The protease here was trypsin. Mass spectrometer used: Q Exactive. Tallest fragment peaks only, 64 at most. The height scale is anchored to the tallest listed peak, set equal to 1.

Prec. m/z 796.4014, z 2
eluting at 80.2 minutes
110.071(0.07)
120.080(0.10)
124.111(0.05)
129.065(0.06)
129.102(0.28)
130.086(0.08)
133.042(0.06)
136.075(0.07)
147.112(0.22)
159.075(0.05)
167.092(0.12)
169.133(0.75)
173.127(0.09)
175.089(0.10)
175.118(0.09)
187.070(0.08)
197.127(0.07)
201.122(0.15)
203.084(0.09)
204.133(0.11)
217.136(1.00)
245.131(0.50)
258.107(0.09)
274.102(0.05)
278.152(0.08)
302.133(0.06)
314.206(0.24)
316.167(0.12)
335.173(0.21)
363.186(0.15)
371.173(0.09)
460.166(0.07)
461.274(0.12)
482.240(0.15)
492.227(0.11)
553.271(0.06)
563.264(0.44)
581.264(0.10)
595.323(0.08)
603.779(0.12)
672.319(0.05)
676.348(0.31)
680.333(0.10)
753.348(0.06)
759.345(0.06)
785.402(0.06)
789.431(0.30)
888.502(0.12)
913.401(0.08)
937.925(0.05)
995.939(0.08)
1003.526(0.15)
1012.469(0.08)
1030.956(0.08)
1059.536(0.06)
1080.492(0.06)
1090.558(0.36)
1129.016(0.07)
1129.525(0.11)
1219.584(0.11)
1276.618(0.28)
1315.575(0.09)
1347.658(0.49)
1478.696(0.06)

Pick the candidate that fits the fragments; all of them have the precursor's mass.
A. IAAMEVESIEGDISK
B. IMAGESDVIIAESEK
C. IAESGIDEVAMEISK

B, i.e. IMAGESDVIIAESEK.

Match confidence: 99%
Assigned peaks:
129.065 → internal-AG
129.102 → y1-H2O
130.086 → y1-NH3
147.112 → y1
159.075 → internal-GE-CO
175.089 → internal-MA-CO
187.070 → internal-GE
203.084 → internal-MA
217.136 → a2
245.131 → b2
258.107 → internal-AGE
274.102 → internal-GES
302.133 → internal-SDV
316.167 → b3
363.186 → y3
492.227 → y4
563.264 → y5
676.348 → y6
789.431 → y7
888.502 → y8
1003.526 → y9
1090.558 → y10
1276.618 → y12
1347.658 → y13
1478.696 → y14